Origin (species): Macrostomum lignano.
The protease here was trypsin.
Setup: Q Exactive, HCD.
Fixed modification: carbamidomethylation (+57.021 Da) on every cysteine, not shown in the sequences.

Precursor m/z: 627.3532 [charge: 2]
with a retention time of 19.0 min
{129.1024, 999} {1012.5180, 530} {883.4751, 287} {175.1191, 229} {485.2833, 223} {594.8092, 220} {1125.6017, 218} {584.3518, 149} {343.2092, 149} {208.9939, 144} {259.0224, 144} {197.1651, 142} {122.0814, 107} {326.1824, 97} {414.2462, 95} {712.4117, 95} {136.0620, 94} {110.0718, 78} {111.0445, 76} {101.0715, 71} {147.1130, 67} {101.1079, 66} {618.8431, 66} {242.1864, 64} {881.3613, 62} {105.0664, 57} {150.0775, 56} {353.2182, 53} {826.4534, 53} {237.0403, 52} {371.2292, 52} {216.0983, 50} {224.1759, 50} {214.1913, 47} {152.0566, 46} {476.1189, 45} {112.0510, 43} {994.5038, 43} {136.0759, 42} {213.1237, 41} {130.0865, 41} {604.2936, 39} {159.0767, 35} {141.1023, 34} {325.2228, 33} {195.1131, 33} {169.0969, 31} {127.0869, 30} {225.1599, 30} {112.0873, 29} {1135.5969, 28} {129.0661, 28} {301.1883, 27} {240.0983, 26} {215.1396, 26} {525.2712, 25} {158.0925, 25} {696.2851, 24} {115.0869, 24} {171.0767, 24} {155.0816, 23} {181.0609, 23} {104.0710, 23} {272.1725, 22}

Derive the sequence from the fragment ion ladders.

From precursor m/z 627.3532 and charge 2+, the neutral mass comes to 1252.692 Da.

In the y series, reading runs from the C-terminus and begins at water plus a proton (19.018):
y1 175.1191: +156.1013 = R
y3 343.2092: +168.0901 = possibly A + P (order not shown)
y4 414.2462: +71.0370 = A
y5 485.2833: +71.0371 = A
y6 584.3518: +99.0685 = V
y7 712.4117: +128.0599 = Q
y8 826.4534: +114.0417 = N
y9 883.4751: +57.0217 = G
y10 1012.5180: +129.0429 = E
y11 1125.6017: +113.0837 = L/I
Last y ion to whole peptide (MH+): 128.10 = K

The b series is read from the N-terminus and starts from a proton (1.007):
b2 242.1864: +241.1791 = possibly K + L/I (order not shown)
b3 371.2292: +129.0428 = E

What the steps support is KLEGNQVAA(168.0901 Da)R; they leave the rest open. Read L as L or I.

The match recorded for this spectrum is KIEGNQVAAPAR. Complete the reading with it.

Gap 168.0901 -> PA (168.090)
The peptide's calculated mass is 1252.689 Da.

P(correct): 0.99
Peak assignments:
  175.12 y1+
  343.21 y3+
  414.25 y4+
  485.28 y5+
  584.35 y6+
  712.41 y7+
  826.45 y8+
  883.48 y9+
  1012.52 y10+
  1125.60 y11+
  242.19 b2+
  371.23 b3+
  158.09 y1-NH3+
  326.18 y3-NH3+
  994.50 y10-H2O+
  224.18 b2-H2O+
  225.16 b2-NH3+
  353.22 b3-H2O+
  525.27 b5-NH3+
  101.11 a1+
  214.19 a2+
  618.84 p-NH3++
  141.10 int(AP-CO)
  169.10 int(AP)
  101.07 immonium Q
  112.09 immonium R-NH3